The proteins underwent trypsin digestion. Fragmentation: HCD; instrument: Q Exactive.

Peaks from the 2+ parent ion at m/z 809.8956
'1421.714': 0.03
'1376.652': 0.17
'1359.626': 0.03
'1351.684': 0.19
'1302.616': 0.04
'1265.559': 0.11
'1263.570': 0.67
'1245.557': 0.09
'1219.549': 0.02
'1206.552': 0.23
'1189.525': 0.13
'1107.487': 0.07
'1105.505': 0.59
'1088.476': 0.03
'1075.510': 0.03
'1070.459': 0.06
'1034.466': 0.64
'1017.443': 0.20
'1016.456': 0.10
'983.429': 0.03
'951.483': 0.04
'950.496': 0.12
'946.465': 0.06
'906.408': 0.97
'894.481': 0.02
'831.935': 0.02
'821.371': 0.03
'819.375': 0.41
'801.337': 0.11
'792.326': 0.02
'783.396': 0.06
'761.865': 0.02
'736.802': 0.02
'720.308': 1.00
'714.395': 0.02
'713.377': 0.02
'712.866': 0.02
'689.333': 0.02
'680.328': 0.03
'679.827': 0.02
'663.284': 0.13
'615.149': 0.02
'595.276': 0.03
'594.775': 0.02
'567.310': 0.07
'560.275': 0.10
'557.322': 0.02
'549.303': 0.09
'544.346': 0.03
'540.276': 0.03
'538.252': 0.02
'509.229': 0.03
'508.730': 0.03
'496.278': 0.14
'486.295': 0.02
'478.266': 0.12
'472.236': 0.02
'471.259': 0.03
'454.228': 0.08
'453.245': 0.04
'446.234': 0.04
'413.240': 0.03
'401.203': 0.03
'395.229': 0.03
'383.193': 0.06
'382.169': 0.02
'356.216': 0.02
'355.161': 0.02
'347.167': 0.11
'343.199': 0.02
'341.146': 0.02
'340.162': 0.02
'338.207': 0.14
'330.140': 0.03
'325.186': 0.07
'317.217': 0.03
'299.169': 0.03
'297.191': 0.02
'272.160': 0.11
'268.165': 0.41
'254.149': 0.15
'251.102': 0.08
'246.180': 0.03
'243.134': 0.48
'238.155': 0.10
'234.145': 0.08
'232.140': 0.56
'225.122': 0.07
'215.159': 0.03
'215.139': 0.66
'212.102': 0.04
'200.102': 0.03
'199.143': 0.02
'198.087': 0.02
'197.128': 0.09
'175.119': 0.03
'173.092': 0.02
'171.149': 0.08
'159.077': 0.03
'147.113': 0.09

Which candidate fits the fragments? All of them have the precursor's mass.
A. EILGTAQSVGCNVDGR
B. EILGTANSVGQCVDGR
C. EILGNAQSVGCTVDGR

Option A, EILGTAQSVGCNVDGR. The b and y ion matches total 18 for A, 12 for B and 10 for C.

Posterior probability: 99%
Labelled peaks: [(175.119, "y1"), (232.140, "y2"), (347.167, "y3"), (446.234, "y4"), (560.275, "y5"), (663.284, "y6"), (720.308, "y7"), (819.375, "y8"), (906.408, "y9"), (1034.466, "y10"), (1105.505, "y11"), (1206.552, "y12"), (1263.570, "y13"), (1376.652, "y14"), (243.134, "b2"), (356.216, "b3"), (413.240, "b4"), (713.377, "b7"), (330.140, "y3-17"), (1016.456, "y10-18"), (1017.443, "y10-17"), (508.730, "y10-18^2+"), (509.229, "y10-17^2+"), (1088.476, "y11-17"), (1189.525, "y12-17"), (594.775, "y12-18^2+"), (1245.557, "y13-18"), (1359.626, "y14-17"), (679.827, "y14-18^2+"), (225.122, "b2-18"), (338.207, "b3-18"), (395.229, "b4-18"), (496.278, "b5-18"), (567.310, "b6-18"), (215.139, "a2"), (159.077, "int GT"), (173.092, "int TA"), (200.102, "int AQ"), (254.149, "int LGT-18"), (272.160, "int LGT"), (343.199, "int LGTA"), (595.276, "y12-18^2+ iso1"), (680.328, "y14-18^2+ iso1")]